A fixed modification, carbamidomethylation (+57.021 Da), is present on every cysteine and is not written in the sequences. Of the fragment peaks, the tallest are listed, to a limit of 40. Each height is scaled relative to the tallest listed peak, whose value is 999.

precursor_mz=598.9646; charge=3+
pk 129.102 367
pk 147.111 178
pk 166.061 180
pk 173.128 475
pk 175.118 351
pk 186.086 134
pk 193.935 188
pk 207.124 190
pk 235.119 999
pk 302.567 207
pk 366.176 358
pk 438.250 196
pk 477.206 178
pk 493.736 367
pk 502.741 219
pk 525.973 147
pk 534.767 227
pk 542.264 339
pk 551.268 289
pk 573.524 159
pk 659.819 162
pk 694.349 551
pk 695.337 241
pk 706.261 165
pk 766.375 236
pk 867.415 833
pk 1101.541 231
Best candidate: SLQHIDPHTAEYIDR
Match confidence: very likely, 90%
PTMs: none; Elemental formula: C78H119N23O26; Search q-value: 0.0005; Protein's organism: Aspergillus brasiliensis; Residues whose order the peaks leave open: S1-D6, E11-D14
Fragment matches: a2 (173.128), y1 (175.118), int. PH-CO (207.124), int. PH (235.119), int. HID (366.176), y8-H2O 2+ (493.736), y8 2+ (502.741), b10-NH3 2+ (542.264), y9 2+ (551.268), b6 (694.349), y5 (695.337), y6 (766.375), y7 (867.415), y9 (1101.541)

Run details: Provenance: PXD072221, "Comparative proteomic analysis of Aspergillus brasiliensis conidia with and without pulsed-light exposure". organism=Aspergillus brasiliensis CBS 101740. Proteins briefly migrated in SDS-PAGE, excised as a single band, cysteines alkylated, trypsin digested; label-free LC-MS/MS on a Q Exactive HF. Protein digestion was performed with trypsin. The instrument used was Q Exactive HF.